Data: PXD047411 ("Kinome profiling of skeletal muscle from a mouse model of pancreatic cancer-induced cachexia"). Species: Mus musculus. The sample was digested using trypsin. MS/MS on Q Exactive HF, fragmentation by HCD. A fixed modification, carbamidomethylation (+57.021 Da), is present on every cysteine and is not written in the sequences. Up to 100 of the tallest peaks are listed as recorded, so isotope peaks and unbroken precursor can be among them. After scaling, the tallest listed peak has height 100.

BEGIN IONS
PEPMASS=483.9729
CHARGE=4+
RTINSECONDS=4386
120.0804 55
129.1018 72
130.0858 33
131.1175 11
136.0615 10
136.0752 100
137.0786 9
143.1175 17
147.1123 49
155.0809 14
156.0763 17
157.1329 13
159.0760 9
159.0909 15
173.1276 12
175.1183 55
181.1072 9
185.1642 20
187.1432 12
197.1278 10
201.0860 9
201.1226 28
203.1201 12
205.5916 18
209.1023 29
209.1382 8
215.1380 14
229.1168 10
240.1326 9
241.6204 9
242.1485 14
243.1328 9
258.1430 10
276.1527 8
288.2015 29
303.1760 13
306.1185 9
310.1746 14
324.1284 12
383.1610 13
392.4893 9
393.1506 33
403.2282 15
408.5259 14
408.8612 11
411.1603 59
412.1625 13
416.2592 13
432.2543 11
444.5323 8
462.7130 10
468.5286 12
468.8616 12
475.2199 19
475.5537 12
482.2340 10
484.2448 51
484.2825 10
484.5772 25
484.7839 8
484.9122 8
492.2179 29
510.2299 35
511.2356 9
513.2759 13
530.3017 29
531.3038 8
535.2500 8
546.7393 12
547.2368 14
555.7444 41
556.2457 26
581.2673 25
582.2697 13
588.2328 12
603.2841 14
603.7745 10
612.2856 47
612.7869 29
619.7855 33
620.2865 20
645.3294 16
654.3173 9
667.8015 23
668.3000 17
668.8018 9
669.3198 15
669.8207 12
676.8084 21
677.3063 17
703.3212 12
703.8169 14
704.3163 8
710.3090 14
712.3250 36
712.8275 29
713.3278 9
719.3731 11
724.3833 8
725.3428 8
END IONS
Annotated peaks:
y1 +R: 175.1183
y2 +Q: 303.1760
y3 +L: 416.2592
y4 +N: 530.3017
y5 +D: 645.3294
y9(2+): 555.7444
y10(2+) +L: 612.2856
y11(2+) +E: 676.8084
y12(2+) +A: 712.3250
b2 +HA: 209.1023
b3 +D: 324.1284
b4 +S: 411.1603
b5 +V: 510.2299
b6 +A: 581.2673
b7 +E: 710.3090
b11(2+): 588.2328
y4-NH3: 513.2759
y9-H2O(2+): 546.7393
y9-NH3(2+): 547.2368
y10-H2O(2+): 603.2841
y10-NH3(2+): 603.7745
y11-H2O(2+): 667.8015
y12-H2O(2+): 703.3212
y12-NH3(2+): 703.8169
b3-H2O: 306.1185
b4-H2O: 393.1506
b5-H2O: 492.2179
a2: 181.1072
a5: 482.2340
int(SVA-H2O): 240.1326
int(SVA): 258.1430
b4 M+1: 412.1625
b5 M+1: 511.2356
y4 M+1: 531.3038
y9(2+) M+1: 556.2457
b6 M+1: 582.2697
y10(2+) M+1: 612.7869
y11-H2O(2+) M+1: 668.3000
y11-H2O(2+) M+2: 668.8018
y11(2+) M+1: 677.3063
y12-NH3(2+) M+1: 704.3163
y12(2+) M+1: 712.8275
y12(2+) M+2: 713.3278
Ranking:
1. HADSVAELGEQIDNLQR + a potassium ion in place of a proton (+37.956 Da) (site open) - 90%
Precursor neutral mass: 1931.862 Da